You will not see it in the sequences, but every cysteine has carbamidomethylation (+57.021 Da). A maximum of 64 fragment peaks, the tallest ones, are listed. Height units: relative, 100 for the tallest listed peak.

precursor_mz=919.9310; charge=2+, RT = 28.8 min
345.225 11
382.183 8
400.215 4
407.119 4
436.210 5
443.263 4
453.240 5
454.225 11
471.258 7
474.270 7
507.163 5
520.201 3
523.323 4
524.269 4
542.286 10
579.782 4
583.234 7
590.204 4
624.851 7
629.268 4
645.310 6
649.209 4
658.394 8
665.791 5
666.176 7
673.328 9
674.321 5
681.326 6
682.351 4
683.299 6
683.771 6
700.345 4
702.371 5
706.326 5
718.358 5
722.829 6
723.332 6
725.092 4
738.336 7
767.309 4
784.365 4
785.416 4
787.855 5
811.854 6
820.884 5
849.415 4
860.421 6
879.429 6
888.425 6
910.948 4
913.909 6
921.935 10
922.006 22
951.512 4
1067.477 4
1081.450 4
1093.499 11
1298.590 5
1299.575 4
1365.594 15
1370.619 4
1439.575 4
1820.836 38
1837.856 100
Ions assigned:
y3 345.225
y4 474.270
y6 658.394
y10 1093.499
b4 400.215
b5 471.258
b6 542.286
b14 1365.594
b5-H2O 453.240
b5-NH3 454.225
b8-CH4SO 682.351
a5 443.263
Peptide: QAVTAAGM(+15.99)GCM(+15.99)AALEAVR - 0.90
Modifications: oxidation on M8 and oxidation on M11
Calculated monoisotopic mass: 1837.8485 Da
Explained intensity: 19%
Measured neutral mass: 1837.847 Da
Residues the ladder does not order: Q1-T4, G7-M8, G9-A12, A13-L14, A16-R18

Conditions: The sample is from Caulobacter vibrioides NA1000. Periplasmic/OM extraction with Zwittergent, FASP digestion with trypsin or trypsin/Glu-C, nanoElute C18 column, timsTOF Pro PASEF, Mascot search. Conditions of this sample: strain: NA1000; medium: PYE. Proteins were cut into peptides with trypsin. MS used: timsTOF Pro.